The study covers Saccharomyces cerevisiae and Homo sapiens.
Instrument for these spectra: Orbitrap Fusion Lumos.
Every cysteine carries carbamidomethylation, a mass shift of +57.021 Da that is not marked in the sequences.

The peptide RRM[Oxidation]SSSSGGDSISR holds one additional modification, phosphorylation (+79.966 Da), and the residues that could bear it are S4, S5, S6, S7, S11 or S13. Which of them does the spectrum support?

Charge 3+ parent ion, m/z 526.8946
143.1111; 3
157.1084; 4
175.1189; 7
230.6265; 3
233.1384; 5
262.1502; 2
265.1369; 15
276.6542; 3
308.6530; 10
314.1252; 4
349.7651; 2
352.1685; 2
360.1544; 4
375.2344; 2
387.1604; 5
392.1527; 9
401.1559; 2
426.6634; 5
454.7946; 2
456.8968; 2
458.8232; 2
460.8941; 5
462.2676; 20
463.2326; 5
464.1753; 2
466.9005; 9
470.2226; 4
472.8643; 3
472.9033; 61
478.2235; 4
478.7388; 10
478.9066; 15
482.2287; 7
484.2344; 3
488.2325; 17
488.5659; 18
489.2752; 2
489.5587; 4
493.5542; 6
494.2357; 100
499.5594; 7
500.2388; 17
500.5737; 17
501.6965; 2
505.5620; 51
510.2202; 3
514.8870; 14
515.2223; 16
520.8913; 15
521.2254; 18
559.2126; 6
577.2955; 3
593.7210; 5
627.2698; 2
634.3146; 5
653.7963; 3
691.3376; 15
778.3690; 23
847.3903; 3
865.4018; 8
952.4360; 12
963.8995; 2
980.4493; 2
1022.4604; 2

Evidence: b4^2+ at 314.1252 and y10 at 952.4360. Fits S4. Does not fit S5. Agreement with b4^2+ at 314.1252, y9 at 865.4018 and y10 at 952.4360 is found for S4 but not for S6. Evidence: y8 at 778.3690, y9 at 865.4018 and y10 at 952.4360. Fits S4. Does not fit S7. Site = S4; peptide = RRM[Oxidation]S[Phospho]SSSGGDSISR.

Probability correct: 0.98
Fragment matches: {"b2^2+": 157.1084, "y1": 175.1189, "b3^2+": 230.6265, "y2": 262.1502, "b4-H3PO4^2+": 265.1369, "b5-H3PO4^2+": 308.6530, "b4^2+": 314.1252, "b6-H3PO4^2+": 352.1685, "y3": 375.2344, "b6-H2O^2+": 392.1527, "b6^2+": 401.1559, "y4": 462.2676, "b8-H2O^2+": 464.1753, "precursor-H3PO4^3+": 494.2357, "b9^2+": 501.6965, "precursor-CH4SO^3+": 505.5620, "b10-H3PO4^2+": 510.2202, "precursor-H2O^3+": 520.8913, "precursor-NH3^3+": 521.2254, "b10^2+": 559.2126, "y5": 577.2955, "b11-H2O^2+": 593.7210, "y6": 634.3146, "b13-H3PO4^2+": 653.7963, "y7": 691.3376, "y8": 778.3690, "b8-H3PO4": 847.3903, "y9": 865.4018, "y10": 952.4360}